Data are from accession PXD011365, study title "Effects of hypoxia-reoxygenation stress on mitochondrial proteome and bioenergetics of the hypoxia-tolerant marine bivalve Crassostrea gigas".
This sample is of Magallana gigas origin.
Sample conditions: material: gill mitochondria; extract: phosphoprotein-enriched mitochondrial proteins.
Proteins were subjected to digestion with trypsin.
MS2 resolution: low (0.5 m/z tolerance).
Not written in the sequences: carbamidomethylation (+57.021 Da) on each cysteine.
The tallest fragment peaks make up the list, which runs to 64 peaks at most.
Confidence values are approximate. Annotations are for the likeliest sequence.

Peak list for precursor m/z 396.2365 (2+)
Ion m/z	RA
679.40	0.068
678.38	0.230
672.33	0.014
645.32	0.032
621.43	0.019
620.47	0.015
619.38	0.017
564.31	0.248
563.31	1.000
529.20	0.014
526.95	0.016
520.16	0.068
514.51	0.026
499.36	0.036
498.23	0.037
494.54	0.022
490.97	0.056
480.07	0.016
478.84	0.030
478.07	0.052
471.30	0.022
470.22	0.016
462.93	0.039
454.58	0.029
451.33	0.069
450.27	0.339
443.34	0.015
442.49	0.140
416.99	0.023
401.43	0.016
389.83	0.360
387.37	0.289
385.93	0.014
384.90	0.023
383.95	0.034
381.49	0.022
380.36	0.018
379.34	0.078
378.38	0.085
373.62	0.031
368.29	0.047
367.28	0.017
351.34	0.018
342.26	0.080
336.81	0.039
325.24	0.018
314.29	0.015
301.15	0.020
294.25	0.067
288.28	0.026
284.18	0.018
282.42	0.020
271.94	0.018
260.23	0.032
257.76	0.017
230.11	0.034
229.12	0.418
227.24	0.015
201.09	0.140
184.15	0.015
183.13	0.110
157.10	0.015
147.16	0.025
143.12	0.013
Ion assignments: y1 = 147.16, y2 = 294.25, y4 = 450.27, y5 = 563.31, y6 = 678.38, b2 = 229.12, b3 = 342.26, b5 = 498.23, b6 = 645.32, a2 = 201.09, parent-H2O++ = 387.37, y4 isotope = 451.33, y5 isotope = 564.31, y6 isotope = 679.40
Rank 1: LDIGVFK (prob. 95%)
Precursor error: -0.6 ppm | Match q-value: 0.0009 | Order not shown by the fragments: G4-V5